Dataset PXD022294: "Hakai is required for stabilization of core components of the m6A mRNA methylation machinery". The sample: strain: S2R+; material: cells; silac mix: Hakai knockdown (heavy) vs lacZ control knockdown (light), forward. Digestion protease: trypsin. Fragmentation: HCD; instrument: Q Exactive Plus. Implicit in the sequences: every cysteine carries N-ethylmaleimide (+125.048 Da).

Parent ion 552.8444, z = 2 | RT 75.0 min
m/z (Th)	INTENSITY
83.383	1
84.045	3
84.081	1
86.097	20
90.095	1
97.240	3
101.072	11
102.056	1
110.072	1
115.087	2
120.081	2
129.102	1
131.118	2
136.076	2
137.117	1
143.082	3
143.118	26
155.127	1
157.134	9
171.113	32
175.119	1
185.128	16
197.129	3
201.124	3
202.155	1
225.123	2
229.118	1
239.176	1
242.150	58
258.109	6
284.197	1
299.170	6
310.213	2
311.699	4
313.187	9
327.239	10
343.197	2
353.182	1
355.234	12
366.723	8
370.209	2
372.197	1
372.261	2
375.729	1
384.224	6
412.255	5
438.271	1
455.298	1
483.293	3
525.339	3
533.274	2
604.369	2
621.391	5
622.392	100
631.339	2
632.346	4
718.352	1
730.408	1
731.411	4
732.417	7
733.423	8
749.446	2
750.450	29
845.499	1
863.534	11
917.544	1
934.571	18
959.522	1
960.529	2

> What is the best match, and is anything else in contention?
AVALQPIINR[Label:13C(6)15N(4)]
Posterior probability: 99%

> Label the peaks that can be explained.
immonium Q-NH3: 84.045
immonium L/I: 86.097
immonium Q: 101.072
a2: 143.118
b2: 171.113
y1: 185.128
b3: 242.150
internal-VAL: 284.197
y2: 299.170
y5(2+): 311.699
internal-ALQ: 313.187
a4: 327.239
b4: 355.234
y6(2+): 375.729
y3: 412.255
internal-PIIN: 438.271
a5: 455.298
b5: 483.293
y4: 525.339
y5: 622.392
y6-NH3: 733.423
y6: 750.450
y7: 863.534
y8-NH3: 917.544
y8: 934.571

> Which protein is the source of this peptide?
Glutathione synthetase (Gss2, Q86B44), residues 72 to 81 (not unique: other genes encoding it, 2).

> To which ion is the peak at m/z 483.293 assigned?
Ion b5 is the peak at m/z 483.293: the first 5 residues (AVALQ), charge 1+.

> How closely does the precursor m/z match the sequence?
Theoretical m/z 552.8418; mass error +4.7 ppm.